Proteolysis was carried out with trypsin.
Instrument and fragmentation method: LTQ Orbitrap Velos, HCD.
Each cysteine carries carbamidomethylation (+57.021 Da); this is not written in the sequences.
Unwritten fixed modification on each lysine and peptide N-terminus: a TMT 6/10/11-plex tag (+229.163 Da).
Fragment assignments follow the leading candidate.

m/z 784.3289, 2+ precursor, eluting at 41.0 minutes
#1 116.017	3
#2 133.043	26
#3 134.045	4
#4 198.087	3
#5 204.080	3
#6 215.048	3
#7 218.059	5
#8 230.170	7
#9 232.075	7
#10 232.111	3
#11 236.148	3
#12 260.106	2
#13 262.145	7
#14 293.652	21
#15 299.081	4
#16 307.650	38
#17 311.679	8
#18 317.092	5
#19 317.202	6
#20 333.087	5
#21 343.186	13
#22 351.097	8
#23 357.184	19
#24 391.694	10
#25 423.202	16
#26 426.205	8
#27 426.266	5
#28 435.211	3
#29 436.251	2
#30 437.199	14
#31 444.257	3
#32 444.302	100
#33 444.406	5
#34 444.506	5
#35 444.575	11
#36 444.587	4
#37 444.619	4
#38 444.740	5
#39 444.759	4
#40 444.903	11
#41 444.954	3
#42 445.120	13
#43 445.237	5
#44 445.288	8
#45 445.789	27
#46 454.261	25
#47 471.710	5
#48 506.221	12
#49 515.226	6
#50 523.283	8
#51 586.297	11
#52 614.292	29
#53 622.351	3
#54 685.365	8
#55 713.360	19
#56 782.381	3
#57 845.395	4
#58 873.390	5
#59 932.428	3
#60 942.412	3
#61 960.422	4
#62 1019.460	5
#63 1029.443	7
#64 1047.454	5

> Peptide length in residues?
Number of residues: 12.

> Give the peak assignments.
133.04: imm. C(cam)
134.05: y1
230.17: tag ion
317.20: b1
333.09: y3-H2O
351.10: y3
426.27: a2
436.25: b2-H2O
454.26: b2
471.71: b6-H2O^2
515.23: b7-H2O^2
586.30: a3
614.29: b3
685.37: a4
713.36: b4
845.40: a5
873.39: b5
932.43: a6
942.41: b6-H2O
960.42: b6
1019.46: a7
1029.44: b7-H2O
1047.45: b7

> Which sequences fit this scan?
SHCVCSSVACGD
Match probability: 99%

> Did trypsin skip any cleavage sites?
Count: 0.

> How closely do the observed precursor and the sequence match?
Taking 784.3287 as the calculated m/z, the error equals +0.3 ppm.